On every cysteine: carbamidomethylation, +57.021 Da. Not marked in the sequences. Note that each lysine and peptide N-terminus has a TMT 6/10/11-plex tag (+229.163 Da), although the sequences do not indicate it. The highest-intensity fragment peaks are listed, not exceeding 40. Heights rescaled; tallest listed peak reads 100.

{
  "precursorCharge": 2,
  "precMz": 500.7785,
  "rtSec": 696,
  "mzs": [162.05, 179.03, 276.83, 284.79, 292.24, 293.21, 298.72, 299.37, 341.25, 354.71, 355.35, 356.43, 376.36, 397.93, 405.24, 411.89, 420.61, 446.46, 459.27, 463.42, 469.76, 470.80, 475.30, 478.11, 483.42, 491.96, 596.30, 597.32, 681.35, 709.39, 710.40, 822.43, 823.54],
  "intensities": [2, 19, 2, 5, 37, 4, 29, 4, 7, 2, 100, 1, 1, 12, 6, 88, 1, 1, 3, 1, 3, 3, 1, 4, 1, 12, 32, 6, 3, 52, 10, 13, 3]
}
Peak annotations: 179.03: y1 +C; 292.24: y2 +L; 405.24: y3 +I; 459.27: b3 +AGT; 596.30: b4 +H; 298.72: b4^2; 709.39: b5 +I; 355.35: b5^2; 822.43: b6 +L; 411.89: b6^2; 162.05: y1-NH3; 681.35: a5; 491.96: precursor-H2O^2; 597.32: b4 M+1; 710.40: b5 M+1; 823.54: b6 M+1
Peptide: AGTHILC
Posterior probability: 95%
Other contenders: none close
Formula: C40[13C]4H74N11[15N]O12S
Calculated mass: 999.5374 Da
Error: +5.0 ppm
Precursor neutral mass: 999.542 Da
Specificity: one end was not made by the enzyme
Order taken from the database: A1-T3

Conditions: The sample under study is from Homo sapiens. Proteins were digested with trypsin. Frag. method: CID. Fragment m/z values are accurate only to about 0.5.